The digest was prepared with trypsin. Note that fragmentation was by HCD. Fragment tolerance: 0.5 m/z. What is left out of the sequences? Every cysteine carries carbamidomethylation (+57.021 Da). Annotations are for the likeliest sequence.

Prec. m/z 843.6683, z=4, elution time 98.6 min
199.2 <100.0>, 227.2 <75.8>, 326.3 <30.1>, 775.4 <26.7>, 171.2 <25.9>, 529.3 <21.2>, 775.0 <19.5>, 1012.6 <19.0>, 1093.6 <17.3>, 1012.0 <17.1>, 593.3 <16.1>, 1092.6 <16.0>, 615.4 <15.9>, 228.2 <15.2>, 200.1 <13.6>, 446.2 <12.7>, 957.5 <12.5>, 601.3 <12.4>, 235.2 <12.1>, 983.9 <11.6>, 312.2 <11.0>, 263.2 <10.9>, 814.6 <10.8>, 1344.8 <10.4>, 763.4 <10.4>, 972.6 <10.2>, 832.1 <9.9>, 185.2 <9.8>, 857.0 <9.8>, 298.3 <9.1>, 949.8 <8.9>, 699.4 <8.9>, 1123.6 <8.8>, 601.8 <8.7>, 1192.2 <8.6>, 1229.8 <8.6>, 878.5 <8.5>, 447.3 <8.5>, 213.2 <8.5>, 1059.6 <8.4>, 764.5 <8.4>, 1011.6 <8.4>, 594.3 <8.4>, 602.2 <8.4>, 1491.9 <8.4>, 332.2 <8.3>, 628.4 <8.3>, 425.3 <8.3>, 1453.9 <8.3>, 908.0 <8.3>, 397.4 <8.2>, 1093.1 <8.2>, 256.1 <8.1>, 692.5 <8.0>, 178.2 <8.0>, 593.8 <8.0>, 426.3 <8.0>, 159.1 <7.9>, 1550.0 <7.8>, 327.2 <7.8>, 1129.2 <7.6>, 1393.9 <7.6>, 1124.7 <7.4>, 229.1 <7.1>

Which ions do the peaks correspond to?
332.2: y3 | 446.2: y4 | 593.3: y5 | 692.5: y6 | 763.4: y7 | 878.5: y8 | 1123.6: y11 | 227.2: b2 | 326.3: b3 | 425.3: b4 | 213.2: b4^2 | 972.6: b8 | 1059.6: b17-H2O^2 | 199.2: a2 | 298.3: a3 | 397.4: a4 | 159.1: imm. W | 1124.7: y11 M+1

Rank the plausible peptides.
LLVVYPWTQRFFEHFGDLSSADAVM[Oxidation]NNAK
ID confidence: 99%

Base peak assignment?
m/z 199.2 is due to a2, that is, the first 2 residues (LL), charge 1+, minus CO.

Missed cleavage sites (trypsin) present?
After R10; 1 in total.

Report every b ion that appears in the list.
b2, b3, b4 and b8.

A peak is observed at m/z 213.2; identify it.
The ion observed at m/z 213.2 is b4^2. It represents the first 4 residues (LLVV), charge 2+.